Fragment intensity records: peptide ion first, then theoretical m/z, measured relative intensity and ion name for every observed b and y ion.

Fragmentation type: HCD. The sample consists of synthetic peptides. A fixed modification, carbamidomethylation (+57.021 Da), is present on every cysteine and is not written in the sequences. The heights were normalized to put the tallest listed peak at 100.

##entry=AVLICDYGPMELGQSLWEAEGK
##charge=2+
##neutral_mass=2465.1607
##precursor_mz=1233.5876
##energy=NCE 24
M/Z  Abund  label
204.13  33  y2
284.20  67  b3
397.28  21  b4
404.21  35  y4
533.26  34  y5
672.34  20  b6
719.34  32  y6
835.40  29  b7
892.42  22  b8
919.45  25  y8
1035.45  31  y18++
1091.99  29  y19++
1104.53  53  y10
1148.53  19  y20++
1217.62  37  y11
1362.64  27  b12
1574.75  31  y14
1631.77  100  y15
$$$$

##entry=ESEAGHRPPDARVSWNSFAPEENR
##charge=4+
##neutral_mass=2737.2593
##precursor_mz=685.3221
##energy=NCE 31
M/Z  Abund  label
175.12  3  y1
217.08  7  b2
289.16  11  y2
322.65  61  y5++
346.12  3  b3
358.17  11  y6++
418.20  8  y3
547.25  10  y4
597.28  5  b16+++
626.29  14  b17+++
644.30  100  y5
657.98  2  y17+++
668.80  3  y11++
675.32  4  b18+++
710.02  6  y18+++
715.34  28  y6
731.35  4  b20+++
755.70  7  y19+++
767.34  3  b7
774.71  22  y20+++
798.39  23  y21+++
831.90  17  y14++
838.40  2  b15++
841.40  17  y22+++
862.41  11  y7
870.41  10  y23+++
895.42  4  b16++
938.94  9  b17++
949.44  5  y8
986.47  4  y17++
1012.47  6  b18++
1047.99  6  b19++
1076.48  3  b10
$$$$

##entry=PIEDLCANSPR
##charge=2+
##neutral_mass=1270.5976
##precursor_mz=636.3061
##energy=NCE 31
M/Z  Abund  label
175.12  3  y1
211.14  29  b2
272.17  7  y2
340.19  12  b3
359.20  7  y3
409.20  2  y7++
455.21  23  b4
473.25  9  y4
544.28  19  y5
568.30  5  b5
587.78  2  y10++
704.31  41  y6
728.33  2  b6
799.37  1  b7
817.40  31  y7
913.41  1  b8
932.43  37  y8
1000.44  1  b9
1061.47  100  y9
1174.55  23  y10
$$$$

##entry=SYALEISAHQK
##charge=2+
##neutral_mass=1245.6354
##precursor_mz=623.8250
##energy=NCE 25
M/Z  Abund  label
147.11  8  y1
251.10  68  b2
275.17  15  y2
322.14  100  b3
406.72  4  y7++
412.23  14  y3
435.22  20  b4
463.26  25  y8++
483.27  15  y4
498.78  64  y9++
564.27  28  b5
570.30  62  y5
580.31  11  y10++
677.35  8  b6
683.38  76  y6
764.38  2  b7
812.43  94  y7
835.42  2  b8
925.51  63  y8
972.48  13  b9
996.55  74  y9
1100.54  8  b10
$$$$

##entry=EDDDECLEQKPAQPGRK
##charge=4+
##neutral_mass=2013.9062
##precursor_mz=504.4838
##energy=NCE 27
M/Z  Abund  label
147.11  2  y1
229.15  24  y4++
245.08  17  b2
293.18  1  y5++
294.52  2  y8+++
328.70  2  y6++
337.20  3  y9+++
360.10  8  b3
360.24  4  y3
377.22  32  y7++
380.22  10  y10+++
417.91  28  y11+++
441.27  23  y8++
457.29  100  y4
471.25  91  y12+++
475.13  4  b4
505.30  32  y9++
514.27  25  y13+++
552.61  38  y14+++
569.82  79  y10++
585.35  7  y5
590.95  32  y15+++
604.17  2  b5
626.36  55  y11++
629.30  7  y16+++
631.75  1  b10++
656.38  4  y6
706.38  28  y12++
715.79  1  b12++
753.44  27  y7
764.20  7  b6
770.90  8  y13++
828.41  3  y14++
877.29  2  b7
881.53  1  y8
$$$$

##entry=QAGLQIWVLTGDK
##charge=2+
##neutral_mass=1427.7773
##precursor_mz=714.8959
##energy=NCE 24
M/Z  Abund  label
147.11  4  y1
200.10  23  b2
257.12  9  b3
262.14  2  y2
319.16  17  y3
370.21  22  b4
420.21  26  y4
498.27  8  b5
530.30  6  y9++
533.29  32  y5
586.84  2  y10++
611.35  8  b6
615.35  1  y11++
632.36  28  y6
650.87  2  y12++
797.43  3  b7
818.44  100  y7
896.50  4  b8
931.52  66  y8
1009.58  2  b9
1059.58  50  y9
1110.63  1  b10
1172.67  6  y10
1229.69  34  y11
1282.68  1  b12
1300.73  5  y12
$$$$

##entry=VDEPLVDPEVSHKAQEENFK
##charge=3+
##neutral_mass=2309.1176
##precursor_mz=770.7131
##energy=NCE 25
M/Z  Abund  label
147.11  2  y1
215.10  39  b2
294.18  3  y2
344.15  24  b3
408.22  2  y3
441.20  5  b4
537.27  4  y4
554.28  8  b5
565.78  2  y9++
609.30  1  y10++
653.35  6  b6
658.83  3  y11++
768.38  4  b7
771.88  61  y13++
829.39  47  y14++
865.41  3  y7
878.93  24  y15++
935.47  14  y16++
984.00  100  y17++
1048.52  12  y18++
1106.03  10  y19++
1542.75  3  y13
$$$$

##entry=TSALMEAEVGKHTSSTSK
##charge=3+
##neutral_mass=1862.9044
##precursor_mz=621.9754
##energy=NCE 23
M/Z  Abund  label
147.11  1  y1
189.09  29  b2
260.12  21  b3
373.21  13  b4
374.19  1  y7++
466.74  3  y9++
504.25  5  b5
509.26  1  y5
516.28  5  y10++
559.28  28  b11++
580.80  3  y11++
610.30  9  y6
616.32  66  y12++
627.81  1  b12++
633.29  1  b6
680.84  43  y13++
746.36  98  y14++
747.36  16  y7
802.90  58  y15++
838.42  100  y16++
859.41  4  b17++
881.94  20  y17++
932.48  2  y9
$$$$

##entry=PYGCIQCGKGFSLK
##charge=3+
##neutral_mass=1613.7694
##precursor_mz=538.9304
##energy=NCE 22
M/Z  Abund  label
147.11  6  y1
260.20  1  y2
261.12  15  b2
318.14  3  b3
347.23  1  y3
368.72  1  y7++
448.74  2  y8++
478.18  3  b4
512.77  2  y9++
551.32  4  y5
569.31  4  y10++
591.26  3  b5
634.78  1  b11++
649.32  5  y11++
677.83  100  y12++
679.41  1  y6
719.32  2  b6
734.84  2  b13++
736.44  3  y7
759.37  52  y13++
879.35  1  b7
896.47  4  y8
1024.52  1  y9
1137.61  1  y10
$$$$